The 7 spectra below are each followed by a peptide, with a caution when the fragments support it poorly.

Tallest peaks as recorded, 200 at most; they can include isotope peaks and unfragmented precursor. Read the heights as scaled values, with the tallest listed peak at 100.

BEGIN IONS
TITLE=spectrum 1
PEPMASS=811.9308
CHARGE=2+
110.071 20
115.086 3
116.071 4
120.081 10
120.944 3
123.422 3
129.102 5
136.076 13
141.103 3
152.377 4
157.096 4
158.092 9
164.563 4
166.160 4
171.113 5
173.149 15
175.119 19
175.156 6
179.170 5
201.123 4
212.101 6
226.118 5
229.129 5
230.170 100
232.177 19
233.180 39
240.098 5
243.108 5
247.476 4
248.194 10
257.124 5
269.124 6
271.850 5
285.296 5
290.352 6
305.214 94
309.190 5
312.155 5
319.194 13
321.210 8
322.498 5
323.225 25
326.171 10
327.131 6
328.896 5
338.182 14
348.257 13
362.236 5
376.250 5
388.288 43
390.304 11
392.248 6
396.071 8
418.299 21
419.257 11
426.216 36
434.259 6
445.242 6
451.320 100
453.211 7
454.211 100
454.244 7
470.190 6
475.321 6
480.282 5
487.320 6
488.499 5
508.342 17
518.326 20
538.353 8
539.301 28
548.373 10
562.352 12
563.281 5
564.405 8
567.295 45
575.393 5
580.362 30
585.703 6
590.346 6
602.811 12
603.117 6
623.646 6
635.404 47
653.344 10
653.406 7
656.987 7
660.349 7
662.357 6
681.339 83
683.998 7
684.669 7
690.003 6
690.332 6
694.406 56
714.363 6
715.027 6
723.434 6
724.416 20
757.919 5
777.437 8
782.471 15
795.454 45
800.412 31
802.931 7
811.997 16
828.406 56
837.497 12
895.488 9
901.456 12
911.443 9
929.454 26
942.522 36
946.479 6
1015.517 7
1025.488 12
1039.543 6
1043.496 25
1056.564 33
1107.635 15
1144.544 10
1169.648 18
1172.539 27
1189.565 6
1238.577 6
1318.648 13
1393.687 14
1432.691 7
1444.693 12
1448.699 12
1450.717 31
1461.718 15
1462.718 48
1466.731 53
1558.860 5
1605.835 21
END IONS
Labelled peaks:
* 451.32 = y1
* 580.36 = y2
* 694.41 = y3
* 795.45 = y4
* 942.52 = y5
* 1056.56 = y6
* 1169.65 = y7
* 454.21 = b1
* 567.30 = b2
* 681.34 = b3
* 828.41 = b4
* 929.45 = b5
* 1043.50 = b6
* 1172.54 = b7
* 562.35 = y2-H2O
* 777.44 = y4-H2O
* 1039.54 = y6-NH3
* 911.44 = b5-H2O
* 1025.49 = b6-H2O
* 426.22 = a1
* 539.30 = a2
* 653.34 = a3
* 800.41 = a4
* 901.46 = a5
* 1144.54 = a7
* 802.93 = precursor-H2O++
* 120.08 = F immonium
* 305.21 = cleaved tag
Best hit: [+304.2071]-C[+45.9877]INFTNEK[+304.2071]
Confidence in the match: good, 90%

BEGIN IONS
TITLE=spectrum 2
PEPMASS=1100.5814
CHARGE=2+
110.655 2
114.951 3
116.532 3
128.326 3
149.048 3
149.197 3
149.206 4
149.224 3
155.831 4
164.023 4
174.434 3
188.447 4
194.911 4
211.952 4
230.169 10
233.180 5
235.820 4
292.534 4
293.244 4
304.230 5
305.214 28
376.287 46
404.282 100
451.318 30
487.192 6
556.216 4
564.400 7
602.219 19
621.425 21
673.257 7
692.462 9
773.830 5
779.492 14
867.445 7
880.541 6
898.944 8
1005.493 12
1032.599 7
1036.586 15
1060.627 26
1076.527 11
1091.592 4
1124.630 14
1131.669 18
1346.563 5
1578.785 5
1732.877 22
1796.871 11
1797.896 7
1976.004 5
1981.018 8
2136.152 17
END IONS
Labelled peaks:
* 451.32 = y1
* 564.40 = y2
* 621.43 = y3
* 692.46 = y4
* 779.49 = y5
* 880.54 = y6
* 1124.63 = y8
* 1796.87 = y14
* 898.94 = y14++
* 404.28 = b1
* 1005.49 = b6
* 1076.53 = b7
* 1060.63 = y8-CH4SO
* 1131.67 = y9-CH4SO
* 1732.88 = y14-CH4SO
* 376.29 = a1
* 487.19 = internal PGNW[Dioxidation]
* 602.22 = internal PGNW[Dioxidation]D
* 673.26 = internal PGNW[Dioxidation]DA
* 305.21 = cleaved tag
Best hit: [TMTpro]-VPGNW[Dioxidation]DAPM[Oxidation]TSAGLK[TMTpro]
Confidence in the match: tentative, 55%
Close rivals: [TMTpro]-VPGNW[Dioxidation]DAP[Oxidation]MTSAGLK[TMTpro] (speculative, 30%)

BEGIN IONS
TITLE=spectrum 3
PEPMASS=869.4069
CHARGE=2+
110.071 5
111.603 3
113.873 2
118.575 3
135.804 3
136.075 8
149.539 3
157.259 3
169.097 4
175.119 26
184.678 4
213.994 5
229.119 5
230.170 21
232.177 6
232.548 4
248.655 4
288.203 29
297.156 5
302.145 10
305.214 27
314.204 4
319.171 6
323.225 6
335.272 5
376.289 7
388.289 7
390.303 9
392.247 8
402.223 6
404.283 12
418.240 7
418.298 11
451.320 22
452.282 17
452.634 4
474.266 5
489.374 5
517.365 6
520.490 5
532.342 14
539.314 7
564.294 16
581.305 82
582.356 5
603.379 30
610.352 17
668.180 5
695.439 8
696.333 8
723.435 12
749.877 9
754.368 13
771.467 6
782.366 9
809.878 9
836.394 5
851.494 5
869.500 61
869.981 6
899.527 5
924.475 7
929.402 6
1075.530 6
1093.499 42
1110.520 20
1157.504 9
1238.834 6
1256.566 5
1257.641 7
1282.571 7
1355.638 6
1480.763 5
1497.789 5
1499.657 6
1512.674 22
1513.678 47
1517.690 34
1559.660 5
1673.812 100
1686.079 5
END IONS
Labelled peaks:
* 175.12 = y1
* 319.17 = y3
* 418.24 = y4
* 581.31 = y5
* 696.33 = y6
* 392.25 = b1
* 564.29 = b3
* 782.37 = b4
* 929.40 = b5
* 1157.50 = b7
* 302.15 = y3-NH3
* 1110.52 = y9-CH4SO
* 1282.57 = y11-CH4SO
* 1355.64 = b9-CH4SO
* 754.37 = a4
* 136.08 = Y immonium
* 305.21 = cleaved tag
Best hit: [TMTpro]-SGDW[Dioxidation]M[Oxidation]IDYVSGR
Confidence in the match: good, 90%

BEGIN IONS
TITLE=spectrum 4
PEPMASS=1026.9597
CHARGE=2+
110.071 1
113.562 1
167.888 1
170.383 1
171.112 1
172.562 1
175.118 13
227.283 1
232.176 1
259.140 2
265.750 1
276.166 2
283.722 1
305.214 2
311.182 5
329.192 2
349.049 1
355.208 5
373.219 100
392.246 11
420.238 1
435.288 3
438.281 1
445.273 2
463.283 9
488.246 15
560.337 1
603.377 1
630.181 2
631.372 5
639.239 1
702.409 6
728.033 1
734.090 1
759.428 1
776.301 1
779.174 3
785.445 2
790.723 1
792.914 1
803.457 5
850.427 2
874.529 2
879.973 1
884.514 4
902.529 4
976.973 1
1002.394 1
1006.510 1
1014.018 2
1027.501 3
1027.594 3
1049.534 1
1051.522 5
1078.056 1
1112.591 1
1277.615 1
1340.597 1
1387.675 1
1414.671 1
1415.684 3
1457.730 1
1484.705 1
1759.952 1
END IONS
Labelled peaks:
* 175.12 = y1
* 276.17 = y2
* 373.22 = y3
* 488.25 = y4
* 639.24 = y5
* 776.30 = y6
* 1002.39 = y8
* 392.25 = b1
* 463.28 = b2
* 560.34 = b3
* 631.37 = b4
* 702.41 = b5
* 803.46 = b6
* 902.53 = b7
* 1051.52 = b8
* 1277.62 = b10
* 1414.67 = b11
* 259.14 = y2-NH3
* 355.21 = y3-H2O
* 445.27 = b2-H2O
* 785.45 = b6-H2O
* 884.51 = b7-H2O
* 435.29 = a2
* 603.38 = a4
* 874.53 = a7
* 630.18 = internal PEHC[+47.9847]D
* 110.07 = H immonium
* 305.21 = cleaved tag
Best hit: [+304.2071]-SAPAATVC[+45.9877]PEHC[+47.9847]DPTR
Confidence in the match: tentative, 40%

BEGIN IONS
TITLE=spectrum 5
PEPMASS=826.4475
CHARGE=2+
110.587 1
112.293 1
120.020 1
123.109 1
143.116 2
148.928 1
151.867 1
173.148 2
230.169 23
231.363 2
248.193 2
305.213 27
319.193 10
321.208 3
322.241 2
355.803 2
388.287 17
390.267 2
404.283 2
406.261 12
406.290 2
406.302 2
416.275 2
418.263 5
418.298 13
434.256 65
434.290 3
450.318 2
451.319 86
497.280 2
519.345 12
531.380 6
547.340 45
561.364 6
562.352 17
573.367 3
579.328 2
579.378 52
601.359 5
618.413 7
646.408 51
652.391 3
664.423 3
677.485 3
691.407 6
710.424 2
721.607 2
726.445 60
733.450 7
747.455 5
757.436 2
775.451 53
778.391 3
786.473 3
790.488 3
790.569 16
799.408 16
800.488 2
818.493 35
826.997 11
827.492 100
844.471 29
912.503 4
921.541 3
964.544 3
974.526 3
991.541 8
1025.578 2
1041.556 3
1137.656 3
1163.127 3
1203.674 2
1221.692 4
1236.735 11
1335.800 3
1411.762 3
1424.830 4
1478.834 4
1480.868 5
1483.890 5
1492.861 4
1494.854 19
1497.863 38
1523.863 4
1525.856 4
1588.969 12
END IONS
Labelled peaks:
* 451.32 = y1
* 579.38 = y2
* 726.45 = y3
* 434.26 = b1
* 547.34 = b2
* 646.41 = b3
* 775.45 = b4
* 434.29 = y1-NH3
* 561.36 = y2-H2O
* 562.35 = y2-NH3
* 757.44 = b4-H2O
* 406.26 = a1
* 519.35 = a2
* 618.41 = a3
* 747.46 = a4
* 305.21 = cleaved tag
Best hit: [+304.2071]-ELVEC[+45.9877]FQK[+304.2071] picked at isotope +2
Confidence in the match: fair, 75%

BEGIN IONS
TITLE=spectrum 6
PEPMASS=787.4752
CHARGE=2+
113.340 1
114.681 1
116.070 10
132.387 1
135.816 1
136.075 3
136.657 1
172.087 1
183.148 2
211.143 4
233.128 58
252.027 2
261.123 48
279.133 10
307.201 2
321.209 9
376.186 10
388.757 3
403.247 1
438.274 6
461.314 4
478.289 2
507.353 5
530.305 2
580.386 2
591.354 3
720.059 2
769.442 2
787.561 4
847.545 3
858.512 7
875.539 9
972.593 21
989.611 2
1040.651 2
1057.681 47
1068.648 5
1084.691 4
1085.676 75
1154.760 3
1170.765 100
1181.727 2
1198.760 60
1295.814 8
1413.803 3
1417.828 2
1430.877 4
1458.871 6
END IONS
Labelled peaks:
* 116.07 = y1
* 279.13 = y2
* 376.19 = y3
* 461.31 = b1
* 875.54 = b5
* 438.27 = b5++
* 972.59 = b6
* 1085.68 = b7
* 1198.76 = b8
* 1295.81 = b9
* 1458.87 = b10
* 261.12 = y2-H2O
* 591.35 = b2-NH3
* 858.51 = b5-NH3
* 478.29 = b6-NH3++
* 1068.65 = b7-NH3
* 1181.73 = b8-NH3
* 580.39 = a2
* 847.55 = a5
* 1057.68 = a7
* 1170.77 = a8
* 1430.88 = a10
* 183.15 = internal PL-CO
* 211.14 = internal PL
* 136.08 = Y immonium
Best hit: [TMTpro]-RFPVAPLIPYP
Confidence in the match: firm, 99%

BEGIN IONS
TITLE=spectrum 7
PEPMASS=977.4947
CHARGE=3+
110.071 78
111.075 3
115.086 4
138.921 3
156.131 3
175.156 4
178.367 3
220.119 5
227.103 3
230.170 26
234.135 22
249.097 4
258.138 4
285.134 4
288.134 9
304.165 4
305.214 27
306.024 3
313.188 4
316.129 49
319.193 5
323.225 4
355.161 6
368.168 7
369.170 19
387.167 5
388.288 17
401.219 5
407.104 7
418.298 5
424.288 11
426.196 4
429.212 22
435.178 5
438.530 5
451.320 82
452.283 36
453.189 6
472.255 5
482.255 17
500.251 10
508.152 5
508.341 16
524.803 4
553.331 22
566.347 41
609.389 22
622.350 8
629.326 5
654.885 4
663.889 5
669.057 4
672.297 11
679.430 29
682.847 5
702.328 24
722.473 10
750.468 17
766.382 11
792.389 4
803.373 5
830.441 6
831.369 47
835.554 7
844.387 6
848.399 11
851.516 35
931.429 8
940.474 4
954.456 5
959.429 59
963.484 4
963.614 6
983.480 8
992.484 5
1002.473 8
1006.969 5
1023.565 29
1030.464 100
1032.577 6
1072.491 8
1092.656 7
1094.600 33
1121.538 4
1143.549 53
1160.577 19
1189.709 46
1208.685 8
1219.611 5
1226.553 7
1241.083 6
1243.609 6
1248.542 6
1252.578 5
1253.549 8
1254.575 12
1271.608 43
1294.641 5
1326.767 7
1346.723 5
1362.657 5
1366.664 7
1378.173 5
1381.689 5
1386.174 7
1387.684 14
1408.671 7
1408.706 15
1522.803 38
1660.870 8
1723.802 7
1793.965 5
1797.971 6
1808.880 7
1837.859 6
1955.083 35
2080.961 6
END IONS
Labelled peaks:
* 451.32 = y1
* 566.35 = y2
* 679.43 = y3
* 750.47 = y4
* 851.52 = y5
* 1023.57 = y7
* 1094.60 = y8
* 1522.80 = y11
* 830.44 = y12++
* 452.28 = b1
* 553.33 = b2
* 702.33 = b3
* 831.37 = b4
* 959.43 = b5
* 1030.46 = b6
* 1143.55 = b7
* 1271.61 = b8
* 1408.67 = b9
* 1723.80 = b11
* 954.46 = b13++
* 1254.58 = b8-NH3
* 424.29 = a1
* 803.37 = a4
* 931.43 = a5
* 1002.47 = a6
* 1243.61 = a8
* 288.13 = internal PW[+31.9898]-CO
* 313.19 = internal QAL
* 316.13 = internal PW[+31.9898]
* 407.10 = internal C[+45.9877]EQ
* 429.21 = internal PW[+31.9898]I
* 453.19 = internal HPW[+31.9898]
* 500.25 = internal PW[+31.9898]IA
* 508.15 = internal TC[+45.9877]EQ
* 672.30 = internal PW[+31.9898]IAGD
* 110.07 = H immonium
* 305.21 = cleaved tag
* 111.08 = H immonium iso1
Best hit: [+304.2071]-FTC[+45.9877]EQALQHPW[+31.9898]IAGDTALDK[+304.2071]
Confidence in the match: tentative, 40%

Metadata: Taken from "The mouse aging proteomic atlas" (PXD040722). The sample was sourced from Mus musculus. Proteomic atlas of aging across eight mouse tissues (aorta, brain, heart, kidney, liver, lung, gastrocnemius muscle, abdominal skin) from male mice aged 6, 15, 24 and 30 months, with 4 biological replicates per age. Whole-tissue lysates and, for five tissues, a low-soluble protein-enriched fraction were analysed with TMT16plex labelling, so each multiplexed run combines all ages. The peptides come from proteins digested with trypsin. MS used: Orbitrap Fusion Lumos.